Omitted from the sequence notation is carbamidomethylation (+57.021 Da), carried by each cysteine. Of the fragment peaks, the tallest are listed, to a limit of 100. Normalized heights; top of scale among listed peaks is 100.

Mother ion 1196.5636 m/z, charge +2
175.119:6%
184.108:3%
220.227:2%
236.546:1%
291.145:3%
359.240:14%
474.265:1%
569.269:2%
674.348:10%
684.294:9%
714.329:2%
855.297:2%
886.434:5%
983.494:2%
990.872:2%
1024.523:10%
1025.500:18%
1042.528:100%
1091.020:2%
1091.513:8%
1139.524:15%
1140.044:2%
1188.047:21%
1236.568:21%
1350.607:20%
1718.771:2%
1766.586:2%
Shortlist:
* NPPGFAFVEFEDPRDAEDAIR, 0.90
Modifications: none; Calculated monoisotopic mass: 2391.1131 Da; Intensity explained: 83%; Bonds covered: 7 of 20; Species: Spodoptera frugiperda; Residues whose order the peaks leave open: P3-D12, P13-D15, A16-E17, A19-I20
Assigned peaks: y(1) 175.119, a(2) 184.108, b(3)-H2O 291.145, y(3) 359.240, y(4) 474.265, int. PRDAE 569.269, y(6) 674.348, int. PRDAED 684.294, b(7)-NH3 714.329, y(9)-H2O 1024.523, y(9)-NH3 1025.500, y(9) 1042.528, y(19) 2+ 1091.020, y(20) 2+ 1139.524, prec-NH3 2+ 1188.047, b(12) 1350.607, b(15) 1718.771

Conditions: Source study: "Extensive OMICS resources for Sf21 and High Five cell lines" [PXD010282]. The study covers Spodoptera frugiperda and Trichoplusia ni. Experimental condition: strain: High Five; material: cells; extract: tryptic peptides, high pH reversed-phase prefractionated; method: MaxQuant Andromeda peak list, HCD FTMS. Enzyme: trypsin. Fragment m/z values are singly charged equivalents where a charge could be assigned, and as recorded otherwise.